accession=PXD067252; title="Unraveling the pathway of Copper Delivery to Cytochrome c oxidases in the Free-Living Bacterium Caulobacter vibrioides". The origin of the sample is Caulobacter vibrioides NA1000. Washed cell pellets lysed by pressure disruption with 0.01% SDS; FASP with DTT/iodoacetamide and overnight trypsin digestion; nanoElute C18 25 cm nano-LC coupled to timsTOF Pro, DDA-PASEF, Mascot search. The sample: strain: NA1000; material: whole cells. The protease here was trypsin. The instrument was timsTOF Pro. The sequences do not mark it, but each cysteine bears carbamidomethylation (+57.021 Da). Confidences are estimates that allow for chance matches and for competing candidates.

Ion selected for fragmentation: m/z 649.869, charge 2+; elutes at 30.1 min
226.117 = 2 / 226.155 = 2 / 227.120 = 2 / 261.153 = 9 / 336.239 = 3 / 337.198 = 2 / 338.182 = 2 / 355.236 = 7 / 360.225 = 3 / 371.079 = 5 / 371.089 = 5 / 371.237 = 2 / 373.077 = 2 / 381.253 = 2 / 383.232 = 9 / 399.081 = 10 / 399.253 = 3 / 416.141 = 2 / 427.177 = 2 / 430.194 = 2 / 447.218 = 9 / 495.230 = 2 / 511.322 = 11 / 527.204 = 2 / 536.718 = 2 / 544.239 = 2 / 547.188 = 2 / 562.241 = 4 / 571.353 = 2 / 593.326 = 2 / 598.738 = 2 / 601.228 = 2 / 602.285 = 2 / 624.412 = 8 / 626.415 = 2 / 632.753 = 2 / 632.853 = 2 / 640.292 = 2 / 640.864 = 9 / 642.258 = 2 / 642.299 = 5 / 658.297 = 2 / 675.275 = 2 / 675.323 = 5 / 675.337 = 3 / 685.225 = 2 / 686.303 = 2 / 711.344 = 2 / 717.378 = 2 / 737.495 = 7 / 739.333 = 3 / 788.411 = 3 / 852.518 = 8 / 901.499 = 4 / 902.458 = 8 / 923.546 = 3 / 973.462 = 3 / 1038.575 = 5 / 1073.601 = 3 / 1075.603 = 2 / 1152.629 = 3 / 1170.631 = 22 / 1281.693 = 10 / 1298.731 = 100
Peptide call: KPTALLLDADNK
ID confidence: 99%
PTMs: none
Molecular formula: C57H99N15O19
Monoisotopic mass: 1297.7242 Da
Backbone bonds with an ion: 10 of 11
Species: Caulobacter vibrioides
Measured neutral mass: 1297.723 Da
Order not shown by the fragments: T3-A4
Annotated peaks: b2 = 226.155, y2 = 261.153, DADN internal = 416.141, y4-NH3 = 430.194, y4 = 447.218, b5 = 511.322, y5-H2O = 544.239, y5 = 562.241, b6 = 624.412, precursor-H2O^2 = 640.864, y6-NH3 = 658.297, y6 = 675.337, b7 = 737.495, y7 = 788.411, b8 = 852.518, y8 = 901.499, b9 = 923.546, b10 = 1038.575, y10 = 1073.601, b11 = 1152.629, y11 = 1170.631, precursor = 1298.731